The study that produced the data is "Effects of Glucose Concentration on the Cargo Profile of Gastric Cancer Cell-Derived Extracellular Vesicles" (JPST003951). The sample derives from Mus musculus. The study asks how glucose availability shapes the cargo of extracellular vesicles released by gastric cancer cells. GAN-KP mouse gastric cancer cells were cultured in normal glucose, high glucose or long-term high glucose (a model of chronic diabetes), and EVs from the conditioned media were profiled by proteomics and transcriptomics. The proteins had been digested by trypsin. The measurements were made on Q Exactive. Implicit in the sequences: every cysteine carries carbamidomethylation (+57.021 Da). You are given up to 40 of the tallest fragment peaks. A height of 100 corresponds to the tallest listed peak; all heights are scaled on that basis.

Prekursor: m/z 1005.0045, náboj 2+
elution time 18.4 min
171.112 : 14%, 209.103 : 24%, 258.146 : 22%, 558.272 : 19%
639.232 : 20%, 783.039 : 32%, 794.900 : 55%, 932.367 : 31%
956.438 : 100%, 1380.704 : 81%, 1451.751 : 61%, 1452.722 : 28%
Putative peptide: AVSYHASGQNVAYRPGGFK
Conf.: 90%
Other possibilities: -
Formula: C90H133N27O26; Monoisotopic mass: 2007.9915 Da; Explained intensity: 57%; Cleavages seen: 5 of 18; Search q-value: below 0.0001; From protein: Claudin-18 (Cldn18, P56857); Protein positions: 211-229; Measured neutral mass: 2007.994 Da
Explained peaks:
ion	m/z
b2	171.112
int HA	209.103
b3	258.146
b5	558.272
y15++	794.900
y13	1380.704
y14	1451.751